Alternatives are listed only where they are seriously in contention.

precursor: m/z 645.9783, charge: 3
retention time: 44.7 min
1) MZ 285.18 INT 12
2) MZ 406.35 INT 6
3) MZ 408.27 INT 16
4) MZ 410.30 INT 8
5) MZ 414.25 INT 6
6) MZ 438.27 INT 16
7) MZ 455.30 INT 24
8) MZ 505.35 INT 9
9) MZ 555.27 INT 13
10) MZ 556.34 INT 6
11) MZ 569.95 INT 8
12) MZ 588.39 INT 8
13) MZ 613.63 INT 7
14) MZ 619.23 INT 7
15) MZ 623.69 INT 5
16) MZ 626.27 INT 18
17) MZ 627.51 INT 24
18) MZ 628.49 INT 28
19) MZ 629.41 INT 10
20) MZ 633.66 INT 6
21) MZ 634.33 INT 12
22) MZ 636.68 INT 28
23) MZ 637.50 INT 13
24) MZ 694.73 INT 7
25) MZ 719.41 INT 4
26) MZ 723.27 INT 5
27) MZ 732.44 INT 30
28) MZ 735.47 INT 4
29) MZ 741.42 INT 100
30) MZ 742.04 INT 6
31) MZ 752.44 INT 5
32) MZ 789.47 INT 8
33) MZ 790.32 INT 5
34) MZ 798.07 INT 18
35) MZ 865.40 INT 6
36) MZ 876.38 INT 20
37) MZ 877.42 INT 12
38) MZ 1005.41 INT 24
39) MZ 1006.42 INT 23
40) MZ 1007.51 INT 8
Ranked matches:
1) GGNILPM(ox)VEPAM(ox)TTTESR: strong, 90%
Modified residues: oxidation on M7 and oxidation on M12
Precursor error: +2.7 ppm
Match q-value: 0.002
Neutral mass: 1934.913 Da
Order not shown by the fragments: G1-I4, P6-M7, P10-R18
Annotated peaks:
1) MZ 285.18 INT 12 = ?
2) MZ 406.35 INT 6 = ?
3) MZ 408.27 INT 16 = ?
4) MZ 410.30 INT 8 = ?
5) MZ 414.25 INT 6 = ?
6) MZ 438.27 INT 16 = b5-17
7) MZ 455.30 INT 24 = b5
8) MZ 505.35 INT 9 = y9(2+)
9) MZ 555.27 INT 13 = ?
10) MZ 556.34 INT 6 = ?
11) MZ 569.95 INT 8 = y10(2+)
12) MZ 588.39 INT 8 = ?
13) MZ 613.63 INT 7 = ?
14) MZ 619.23 INT 7 = y11(2+)
15) MZ 623.69 INT 5 = ?
16) MZ 626.27 INT 18 = ?
17) MZ 627.51 INT 24 = ?
18) MZ 628.49 INT 28 = ?
19) MZ 629.41 INT 10 = ?
20) MZ 633.66 INT 6 = ?
21) MZ 634.33 INT 12 = ?
22) MZ 636.68 INT 28 = ?
23) MZ 637.50 INT 13 = ?
24) MZ 694.73 INT 7 = ?
25) MZ 719.41 INT 4 = ?
26) MZ 723.27 INT 5 = ?
27) MZ 732.44 INT 30 = y13-18(2+)
28) MZ 735.47 INT 4 = ?
29) MZ 741.42 INT 100 = y13(2+)
30) MZ 742.04 INT 6 = ?
31) MZ 752.44 INT 5 = ?
32) MZ 789.47 INT 8 = ?
33) MZ 790.32 INT 5 = ?
34) MZ 798.07 INT 18 = y14(2+)
35) MZ 865.40 INT 6 = ?
36) MZ 876.38 INT 20 = ?
37) MZ 877.42 INT 12 = ?
38) MZ 1005.41 INT 24 = ?
39) MZ 1006.42 INT 23 = ?
40) MZ 1007.51 INT 8 = ?

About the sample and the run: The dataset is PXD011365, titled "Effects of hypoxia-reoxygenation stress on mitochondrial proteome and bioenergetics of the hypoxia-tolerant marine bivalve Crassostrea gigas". Material from Magallana gigas was analysed. Sample conditions: material: gill mitochondria. Cleaved with trypsin. The spectra were recorded with CID fragmentation. The fragment scans are low resolution (about ±0.5 m/z).